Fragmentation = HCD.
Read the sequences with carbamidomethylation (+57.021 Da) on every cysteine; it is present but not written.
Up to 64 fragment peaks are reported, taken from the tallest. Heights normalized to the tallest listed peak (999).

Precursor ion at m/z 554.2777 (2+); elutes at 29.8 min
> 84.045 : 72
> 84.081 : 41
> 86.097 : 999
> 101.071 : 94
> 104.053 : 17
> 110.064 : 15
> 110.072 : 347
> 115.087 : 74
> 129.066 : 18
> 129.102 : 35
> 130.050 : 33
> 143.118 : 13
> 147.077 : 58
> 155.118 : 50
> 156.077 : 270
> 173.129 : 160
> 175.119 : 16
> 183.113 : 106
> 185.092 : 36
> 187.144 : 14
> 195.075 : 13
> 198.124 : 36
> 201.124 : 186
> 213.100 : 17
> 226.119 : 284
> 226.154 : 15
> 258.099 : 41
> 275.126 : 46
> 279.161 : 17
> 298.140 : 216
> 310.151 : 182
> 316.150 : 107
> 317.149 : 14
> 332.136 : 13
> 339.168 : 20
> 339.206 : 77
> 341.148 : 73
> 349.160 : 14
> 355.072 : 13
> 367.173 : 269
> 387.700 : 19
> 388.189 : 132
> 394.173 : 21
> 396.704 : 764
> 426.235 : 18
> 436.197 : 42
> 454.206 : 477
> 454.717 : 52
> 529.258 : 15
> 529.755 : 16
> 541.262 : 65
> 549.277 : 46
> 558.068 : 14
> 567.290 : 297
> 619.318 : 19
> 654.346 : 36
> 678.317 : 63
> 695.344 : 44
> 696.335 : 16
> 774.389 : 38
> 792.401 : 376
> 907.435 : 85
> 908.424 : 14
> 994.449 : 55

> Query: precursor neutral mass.
Take the m/z, subtract 1.00728, multiply what remains by 2, and you get 1106.541 Da.

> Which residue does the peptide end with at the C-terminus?
Residue: histidine (H).

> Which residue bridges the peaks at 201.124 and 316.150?
A residue mass of 115.027, that of aspartate (D), matches the observed gap of 115.026.

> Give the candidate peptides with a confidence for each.
LSDPQLSGPGH (confidence 99%)

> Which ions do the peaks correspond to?
84.045,Imm-Q-17
86.097,Imm-L/I
101.071,Imm-Q
110.072,Imm-H
156.077,y1
173.129,a2
183.113,b2-18
198.124,int PQ-28
201.124,b2
213.100,y2
226.119,int PQ
298.140,b3-18
310.151,y3
316.150,b3
339.168,y7-18^2
339.206,int PQL
341.148,int DPQ
349.160,y4-18
367.173,y4
387.700,y8-18^2
388.189,y8-17^2
396.704,y8^2
426.235,int PQLS
436.197,y5-18
454.206,y5
541.262,b5
549.277,y6-18
567.290,y6
654.346,b6
678.317,y7-17
695.344,y7
774.389,y8-18
792.401,y8
907.435,y9

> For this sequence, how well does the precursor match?
Calculated m/z: 554.2751; error: +4.7 ppm.

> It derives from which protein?
Arginine-glutamic acid dipeptide repeats protein (RERE, Q9P2R6), residues 1217 to 1227.

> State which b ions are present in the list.
b2, b3, b5 and b6.

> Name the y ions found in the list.
y1, y2, y3, y4, y5, y6, y7, y8 and y9.